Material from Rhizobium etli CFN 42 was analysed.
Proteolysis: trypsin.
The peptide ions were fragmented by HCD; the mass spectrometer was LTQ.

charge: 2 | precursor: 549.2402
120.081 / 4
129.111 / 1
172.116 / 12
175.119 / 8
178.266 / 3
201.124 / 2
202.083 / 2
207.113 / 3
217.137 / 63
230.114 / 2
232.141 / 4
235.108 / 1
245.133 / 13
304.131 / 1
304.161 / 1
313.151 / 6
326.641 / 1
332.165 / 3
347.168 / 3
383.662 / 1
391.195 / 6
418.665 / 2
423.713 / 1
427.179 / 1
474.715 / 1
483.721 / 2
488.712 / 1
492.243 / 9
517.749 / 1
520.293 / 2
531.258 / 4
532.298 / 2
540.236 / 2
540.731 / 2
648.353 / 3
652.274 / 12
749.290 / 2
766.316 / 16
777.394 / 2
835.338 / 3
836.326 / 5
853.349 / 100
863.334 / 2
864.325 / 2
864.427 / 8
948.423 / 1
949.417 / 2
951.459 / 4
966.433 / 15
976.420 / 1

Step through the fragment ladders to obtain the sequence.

Precursor at m/z 549.2402 and 2+, hence neutral mass 1096.466 Da.

From a start of water plus a proton (19.018), the y ions read from the C-terminal end:
y1 175.119: +156.101 = R
y2 304.161: +129.042 = E
y3 391.195: +87.034 = S
y4 492.243: +101.048 = T
y5 652.274: +160.031 = C(+57.02)
y6 766.316: +114.042 = N
y7 853.349: +87.033 = S
y8 966.433: +113.084 = L/I
Last y ion to MH+: 131.04 = M

Beginning at a proton (1.007), read the b ions from the N-terminus:
b2 245.133: +244.126 = a gap consistent with F + P, or L/I + M
b3 332.165: +87.032 = S

Matched to MLSNC[+57.0215]TSER, 1096.464 Da calc. These steps cannot tell L from I.

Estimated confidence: 99%
Fragment assignments:
175.12,y1+
304.16,y2+
391.20,y3+
492.24,y4+
652.27,y5+
326.64,y5++
766.32,y6+
383.66,y6++
853.35,y7+
427.18,y7++
966.43,y8+
483.72,y8++
245.13,b2+
332.17,b3+
749.29,y6-NH3+
835.34,y7-H2O+
836.33,y7-NH3+
418.67,y7-NH3++
948.42,y8-H2O+
474.72,y8-H2O++
217.14,a2+
540.24,prec-H2O++
540.73,prec-NH3++
201.12,int LS
202.08,int SN